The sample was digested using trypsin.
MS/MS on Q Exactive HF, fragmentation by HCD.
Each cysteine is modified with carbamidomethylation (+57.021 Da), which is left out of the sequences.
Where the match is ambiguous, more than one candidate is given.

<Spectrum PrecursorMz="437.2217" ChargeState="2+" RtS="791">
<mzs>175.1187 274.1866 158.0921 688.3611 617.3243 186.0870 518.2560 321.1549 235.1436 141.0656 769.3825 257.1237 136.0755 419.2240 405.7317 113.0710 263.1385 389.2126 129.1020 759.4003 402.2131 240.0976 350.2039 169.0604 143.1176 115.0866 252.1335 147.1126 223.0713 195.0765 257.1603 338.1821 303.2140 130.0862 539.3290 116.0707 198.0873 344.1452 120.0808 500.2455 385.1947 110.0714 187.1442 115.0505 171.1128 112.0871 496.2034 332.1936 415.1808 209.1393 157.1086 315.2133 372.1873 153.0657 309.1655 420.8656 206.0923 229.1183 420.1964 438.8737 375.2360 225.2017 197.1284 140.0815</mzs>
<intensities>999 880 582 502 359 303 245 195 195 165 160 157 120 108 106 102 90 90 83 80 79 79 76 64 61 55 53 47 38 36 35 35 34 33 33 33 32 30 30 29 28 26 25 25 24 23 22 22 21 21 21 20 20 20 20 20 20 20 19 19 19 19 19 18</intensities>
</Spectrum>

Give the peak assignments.
immonium R-NH3 112.0871
int AV-CO 143.1176
y1-H2O 157.1086
a2 158.0921
b2-NH3 169.0604
int AV 171.1128
y1 175.1187
b2 186.0870
int VE 229.1183
b3-NH3 240.0976
b3 257.1237
y2-NH3 257.1603
y2 274.1866
y5++ 309.1655
b4-H2O 338.1821
int VED 344.1452
y3-NH3 372.1873
y3 389.2126
int AVED 415.1808
y4-H2O 500.2455
y4 518.2560
y5 617.3243
y6 688.3611
y7 759.4003

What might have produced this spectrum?
NAAVEDVR
Assignment confidence: fairly high

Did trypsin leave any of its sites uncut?
It has none.

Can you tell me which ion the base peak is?
The annotation at m/z 175.1187 is y1, which stands for the last residue (R), charge 1+.

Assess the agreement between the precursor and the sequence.
The error is -7.3 ppm, given a calculated m/z of 437.2249.

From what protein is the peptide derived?
(thale cress) hypothetical protein (AT9943_LOCUS15222, A0A7G2EZJ7, Arabidopsis thaliana), residues 321 to 328 (not unique: other genes encoding it, 5).